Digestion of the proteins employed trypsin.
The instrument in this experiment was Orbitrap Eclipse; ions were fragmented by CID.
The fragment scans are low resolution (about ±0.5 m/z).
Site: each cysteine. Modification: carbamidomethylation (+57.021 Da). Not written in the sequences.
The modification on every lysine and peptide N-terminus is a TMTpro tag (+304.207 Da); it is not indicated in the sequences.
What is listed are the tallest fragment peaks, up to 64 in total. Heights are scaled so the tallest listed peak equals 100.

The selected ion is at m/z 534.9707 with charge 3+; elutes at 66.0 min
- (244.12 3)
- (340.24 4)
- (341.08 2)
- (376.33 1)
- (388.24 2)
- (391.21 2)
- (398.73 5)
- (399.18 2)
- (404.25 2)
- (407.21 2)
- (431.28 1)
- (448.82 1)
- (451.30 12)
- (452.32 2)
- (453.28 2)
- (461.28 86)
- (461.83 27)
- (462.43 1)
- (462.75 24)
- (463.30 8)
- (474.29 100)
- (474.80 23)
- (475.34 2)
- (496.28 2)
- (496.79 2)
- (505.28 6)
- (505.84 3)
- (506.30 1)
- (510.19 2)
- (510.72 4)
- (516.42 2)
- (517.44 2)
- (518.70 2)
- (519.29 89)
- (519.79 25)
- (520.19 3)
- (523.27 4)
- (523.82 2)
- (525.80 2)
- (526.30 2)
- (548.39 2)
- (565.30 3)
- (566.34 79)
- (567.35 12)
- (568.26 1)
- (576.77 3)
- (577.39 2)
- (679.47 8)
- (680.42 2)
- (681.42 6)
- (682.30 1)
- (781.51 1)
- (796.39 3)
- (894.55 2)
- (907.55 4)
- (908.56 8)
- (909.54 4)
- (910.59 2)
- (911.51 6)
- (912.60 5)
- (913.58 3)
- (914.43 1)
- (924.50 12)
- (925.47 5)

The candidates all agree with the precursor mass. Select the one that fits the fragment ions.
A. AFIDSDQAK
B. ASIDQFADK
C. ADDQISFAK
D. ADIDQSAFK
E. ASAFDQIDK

The answer is E. Counting the matched b and y ions gives 3 for A, 6 for B, 2 for C, 2 for D and 11 for E.

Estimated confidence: secure
Peaks accounted for: 340.24 y3++ | 398.73 b5++ | 404.25 y4++ | 451.30 y1 | 452.32 y1 M+1 | 461.28 y5++ | 463.30 b2 | 519.29 b7++ | 548.39 y2-H2O | 566.34 y2 | 567.35 y2 M+1 | 576.77 b8++ | 679.47 y3 | 680.42 y3 M+1 | 681.42 b4 | 682.30 b4 M+1 | 796.39 b5 | 924.50 b6 | 925.47 b6 M+1